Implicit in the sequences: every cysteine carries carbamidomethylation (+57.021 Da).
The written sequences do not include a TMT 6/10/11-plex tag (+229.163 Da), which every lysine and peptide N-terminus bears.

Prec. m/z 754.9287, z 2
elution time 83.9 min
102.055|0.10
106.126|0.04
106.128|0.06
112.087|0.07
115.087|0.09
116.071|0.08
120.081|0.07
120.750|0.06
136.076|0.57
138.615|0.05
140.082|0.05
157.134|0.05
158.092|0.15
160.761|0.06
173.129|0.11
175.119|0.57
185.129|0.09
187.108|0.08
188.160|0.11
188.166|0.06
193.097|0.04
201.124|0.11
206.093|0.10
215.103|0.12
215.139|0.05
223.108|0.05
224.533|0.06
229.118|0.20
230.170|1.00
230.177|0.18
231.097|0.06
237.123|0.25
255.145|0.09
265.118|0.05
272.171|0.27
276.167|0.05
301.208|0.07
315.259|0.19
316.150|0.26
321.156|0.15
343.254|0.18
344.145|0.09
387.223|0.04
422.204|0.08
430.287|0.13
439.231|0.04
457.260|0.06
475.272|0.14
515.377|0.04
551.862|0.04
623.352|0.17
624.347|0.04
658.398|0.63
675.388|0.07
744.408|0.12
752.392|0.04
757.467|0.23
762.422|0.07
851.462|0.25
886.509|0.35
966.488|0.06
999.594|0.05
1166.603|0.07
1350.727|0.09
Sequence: LSLDVEIATYR - 0.99
Matched intensity: 73%
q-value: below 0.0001
Residues whose order the peaks leave open: T9-Y10
Fragment annotation:
imm. E	102.055
imm. R-NH3	112.087
imm. Y	136.076
IA-CO internal	157.134
y1-NH3	158.092
SL-CO internal	173.129
y1	175.119
IA internal	185.129
DV-CO internal	187.108
SL internal	201.124
DV internal	215.103
LD internal	229.118
whole tag	230.170
TY-CO internal	237.123
TY internal	265.118
a1	315.259
SLD internal	316.150
y2-NH3	321.156
b1	343.254
DVE internal	344.145
y3-NH3	422.204
b2	430.287
y3	439.231
a3	515.377
y5	623.352
b4	658.398
y6	752.392
b5	757.467
y7	851.462
b6	886.509
y8	966.488
b7	999.594
y10	1166.603

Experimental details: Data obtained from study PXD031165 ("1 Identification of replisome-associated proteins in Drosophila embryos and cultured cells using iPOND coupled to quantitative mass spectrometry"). Species of origin: Drosophila melanogaster. The sample: material: whole embryos; time: 3-5 h after egg laying (post-MZT); extract: iPOND streptavidin pull-down of EdU-labelled nascent chromatin; multiplexed conditions: EdU pulse and thymidine chase replicates. Proteolysis: trypsin. The fragments were produced by HCD.